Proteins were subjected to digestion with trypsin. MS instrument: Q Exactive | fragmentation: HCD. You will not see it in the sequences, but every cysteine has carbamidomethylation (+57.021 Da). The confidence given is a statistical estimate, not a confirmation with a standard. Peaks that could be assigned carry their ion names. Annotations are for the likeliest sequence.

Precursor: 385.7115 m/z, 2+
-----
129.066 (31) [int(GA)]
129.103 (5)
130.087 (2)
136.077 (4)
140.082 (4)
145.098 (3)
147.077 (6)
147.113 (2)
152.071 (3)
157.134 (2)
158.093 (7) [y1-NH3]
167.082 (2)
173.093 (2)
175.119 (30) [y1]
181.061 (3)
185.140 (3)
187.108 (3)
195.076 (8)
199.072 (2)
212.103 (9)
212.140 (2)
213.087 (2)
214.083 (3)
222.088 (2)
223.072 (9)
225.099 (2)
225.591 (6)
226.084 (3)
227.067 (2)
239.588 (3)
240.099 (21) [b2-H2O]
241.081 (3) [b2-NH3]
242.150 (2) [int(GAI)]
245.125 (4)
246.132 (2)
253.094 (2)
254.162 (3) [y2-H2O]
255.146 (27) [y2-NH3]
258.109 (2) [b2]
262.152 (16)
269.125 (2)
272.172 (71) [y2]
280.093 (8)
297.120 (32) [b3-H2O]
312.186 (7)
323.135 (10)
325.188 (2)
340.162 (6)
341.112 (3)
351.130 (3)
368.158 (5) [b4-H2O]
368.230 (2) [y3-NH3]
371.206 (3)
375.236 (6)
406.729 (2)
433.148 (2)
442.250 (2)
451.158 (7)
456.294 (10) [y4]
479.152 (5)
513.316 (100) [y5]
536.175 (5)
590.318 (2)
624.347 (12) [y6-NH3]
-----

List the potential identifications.
EQGAIPR
Reliability: 0.90

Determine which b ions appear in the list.
b2.

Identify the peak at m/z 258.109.
m/z 258.109 is due to b2, that is, the first 2 residues (EQ), charge 1+.

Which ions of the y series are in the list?
y1, y2, y4 and y5.